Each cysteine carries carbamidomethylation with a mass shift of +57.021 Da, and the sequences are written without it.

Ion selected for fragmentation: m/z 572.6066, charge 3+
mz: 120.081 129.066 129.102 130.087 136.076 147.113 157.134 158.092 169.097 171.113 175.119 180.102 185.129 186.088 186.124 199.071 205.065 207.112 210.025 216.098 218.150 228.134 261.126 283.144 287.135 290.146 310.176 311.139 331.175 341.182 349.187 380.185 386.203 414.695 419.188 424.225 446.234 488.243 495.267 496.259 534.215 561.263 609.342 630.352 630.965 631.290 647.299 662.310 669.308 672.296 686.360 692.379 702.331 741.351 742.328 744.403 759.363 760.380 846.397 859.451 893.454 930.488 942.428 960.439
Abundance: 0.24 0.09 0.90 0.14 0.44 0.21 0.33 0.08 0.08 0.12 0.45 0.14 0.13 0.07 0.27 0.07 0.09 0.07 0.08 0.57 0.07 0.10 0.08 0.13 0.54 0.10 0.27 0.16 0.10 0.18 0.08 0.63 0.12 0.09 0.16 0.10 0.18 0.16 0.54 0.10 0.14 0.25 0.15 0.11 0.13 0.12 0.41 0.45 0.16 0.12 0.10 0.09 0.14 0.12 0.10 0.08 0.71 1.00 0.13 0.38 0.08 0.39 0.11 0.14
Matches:
1) GKYFLM(+15.99)GGSPTDNNAK: secure, 99%
Formula: C74H114N20O25S | Monoisotopic mass: 1714.7985 Da | Explained intensity: 42% | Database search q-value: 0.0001 | Residues whose order the peaks leave open: G1-K2
Labelled peaks: 120.081 immonium F; 129.102 y1-H2O; 130.087 y1-NH3; 136.076 immonium Y; 147.113 y1; 169.097 b2-NH3; 186.124 b2; 218.150 y2; 331.175 b3-H2O; 349.187 b3; 380.185 y7(2+); 414.695 y8-H2O(2+); 424.225 internal YFL; 446.234 y4; 496.259 b4; 561.263 y5; 609.342 b5; 662.310 y6; 692.379 b6-CH4SO; 741.351 y7-H2O; 759.363 y7; 846.397 y8; 893.454 b9-CH4SO; 942.428 y10-H2O; 960.439 y10

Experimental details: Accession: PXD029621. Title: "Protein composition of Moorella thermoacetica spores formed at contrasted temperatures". Sample origin: Moorella thermoacetica ATCC 39073. Sample conditions: strain: ATCC 39073; material: spores; treatment: sporulation at 55 °C; medium: meat liver agar; extract: total spore protein extract. The peptides come from proteins digested with trypsin. Acquisition details: instrument Exactive Plus, fragmentation HCD.